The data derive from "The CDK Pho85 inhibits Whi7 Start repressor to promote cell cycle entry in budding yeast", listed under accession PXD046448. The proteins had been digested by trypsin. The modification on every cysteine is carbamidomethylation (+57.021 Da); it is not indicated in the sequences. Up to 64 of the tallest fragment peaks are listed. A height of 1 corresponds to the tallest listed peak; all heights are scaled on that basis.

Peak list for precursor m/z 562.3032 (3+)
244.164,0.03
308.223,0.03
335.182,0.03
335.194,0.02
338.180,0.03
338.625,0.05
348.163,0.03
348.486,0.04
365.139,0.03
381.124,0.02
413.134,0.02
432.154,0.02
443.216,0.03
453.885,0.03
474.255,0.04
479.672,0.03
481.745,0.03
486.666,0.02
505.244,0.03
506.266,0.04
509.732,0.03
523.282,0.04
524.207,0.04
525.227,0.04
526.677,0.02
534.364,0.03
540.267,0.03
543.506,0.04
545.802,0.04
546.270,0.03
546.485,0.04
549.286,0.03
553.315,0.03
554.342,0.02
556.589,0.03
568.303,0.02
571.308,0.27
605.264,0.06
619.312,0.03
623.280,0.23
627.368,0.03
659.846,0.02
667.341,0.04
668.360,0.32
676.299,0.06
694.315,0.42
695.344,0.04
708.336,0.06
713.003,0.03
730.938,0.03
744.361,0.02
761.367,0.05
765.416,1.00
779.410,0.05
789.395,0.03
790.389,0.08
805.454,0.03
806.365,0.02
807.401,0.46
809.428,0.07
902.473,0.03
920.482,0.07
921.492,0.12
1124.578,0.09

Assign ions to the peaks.
* 474.255 = y(4)
* 524.207 = b(4)
* 549.286 = b(10)-17^2+
* 571.308 = y(5)
* 605.264 = b(5)-18
* 619.312 = PPPPTE internal
* 623.280 = b(5)
* 668.360 = y(6)
* 676.299 = b(6)-18
* 694.315 = b(6)
* 765.416 = y(7)
* 779.410 = a(7)
* 789.395 = b(7)-18
* 807.401 = b(7)
* 902.473 = b(8)-18
* 920.482 = b(8)

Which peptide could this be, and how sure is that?
EHEQVALIPPPPTEK
How sure: high, 99%

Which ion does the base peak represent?
The peak at m/z 765.416 is the ion y(7), which here means the last 7 residues (PPPPTEK), charge 1+.

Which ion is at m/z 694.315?
m/z 694.315: b(6), the first 6 residues (EHEQVA), charge 1+.